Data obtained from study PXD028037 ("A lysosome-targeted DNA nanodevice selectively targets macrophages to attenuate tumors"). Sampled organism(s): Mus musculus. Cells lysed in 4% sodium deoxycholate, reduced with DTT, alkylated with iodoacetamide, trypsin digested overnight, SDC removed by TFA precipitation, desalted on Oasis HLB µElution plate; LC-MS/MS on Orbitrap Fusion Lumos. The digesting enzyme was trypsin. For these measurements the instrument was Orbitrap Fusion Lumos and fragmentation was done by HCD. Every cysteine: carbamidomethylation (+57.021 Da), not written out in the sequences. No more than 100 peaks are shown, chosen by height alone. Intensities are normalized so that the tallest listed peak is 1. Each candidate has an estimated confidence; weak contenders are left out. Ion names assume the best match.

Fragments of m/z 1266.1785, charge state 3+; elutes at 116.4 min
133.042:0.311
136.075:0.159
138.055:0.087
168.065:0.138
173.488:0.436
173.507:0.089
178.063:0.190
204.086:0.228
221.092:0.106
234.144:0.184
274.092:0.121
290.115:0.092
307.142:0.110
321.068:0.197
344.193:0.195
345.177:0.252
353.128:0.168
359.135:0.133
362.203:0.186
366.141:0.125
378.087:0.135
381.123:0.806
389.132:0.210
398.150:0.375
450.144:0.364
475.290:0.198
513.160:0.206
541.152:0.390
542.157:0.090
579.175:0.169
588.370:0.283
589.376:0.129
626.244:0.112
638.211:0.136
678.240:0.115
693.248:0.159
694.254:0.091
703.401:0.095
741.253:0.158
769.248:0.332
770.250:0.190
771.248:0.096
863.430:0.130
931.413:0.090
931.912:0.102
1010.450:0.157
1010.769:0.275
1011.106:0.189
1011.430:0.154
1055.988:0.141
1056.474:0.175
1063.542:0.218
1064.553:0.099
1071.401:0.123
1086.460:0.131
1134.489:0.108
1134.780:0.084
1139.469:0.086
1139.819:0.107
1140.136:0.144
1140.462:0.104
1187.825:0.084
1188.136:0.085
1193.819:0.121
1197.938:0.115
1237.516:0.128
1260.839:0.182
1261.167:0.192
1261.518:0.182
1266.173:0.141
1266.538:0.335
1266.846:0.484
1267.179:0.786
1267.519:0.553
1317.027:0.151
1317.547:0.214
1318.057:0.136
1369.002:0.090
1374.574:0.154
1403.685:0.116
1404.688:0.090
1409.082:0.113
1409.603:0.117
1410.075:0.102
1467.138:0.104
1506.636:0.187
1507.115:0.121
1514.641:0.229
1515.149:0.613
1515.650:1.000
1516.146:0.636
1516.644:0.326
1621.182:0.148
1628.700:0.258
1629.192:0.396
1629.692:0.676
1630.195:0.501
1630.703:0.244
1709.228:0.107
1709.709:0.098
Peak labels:
mz,ion
234.144,y2
362.203,y3
475.290,y4
588.370,y5
703.401,y6
863.430,y7
1063.542,y9
1403.685,y12
1055.988,y17(2+)
1317.027,y21(2+)
1409.082,y23(2+)
1514.641,y25(2+)
1628.700,y27(2+)
1139.469,y28(3+)
221.092,b2
381.123,b3
541.152,b4
638.211,b5
769.248,b6
344.193,y3-H2O
345.177,y3-NH3
353.128,a3
513.160,a4
741.253,a6
1266.173,precursor(3+)
378.087,internal-GCC
389.132,internal-CPM
133.042,imm C(cam)
136.075,imm Y
542.157,b4 isotope
589.376,y5 isotope
770.250,b6 isotope
771.248,b6 2nd isotope
1064.553,y9 isotope
1404.688,y12 isotope
1515.149,y25(2+) isotope
1515.650,y25(2+) 2nd isotope
1516.146,y25(2+) 3rd isotope
1629.192,y27(2+) isotope
1629.692,y27(2+) 2nd isotope
1630.195,y27(2+) 3rd isotope
Possible sequences: {"YGCCPMPNAICCSDHLHCCPQDTVCDLIQSK": 0.99}
PTMs: only the fixed ones
Calculated mass: 3795.5159 Da
Intensity explained: 50%
Cleavages seen: 16 of 30
Stretches of unproven order: Y1-G2, P7-N8, A9-I10, C11-D14, H15-C19, P20-D22, T23-V24, S30-K31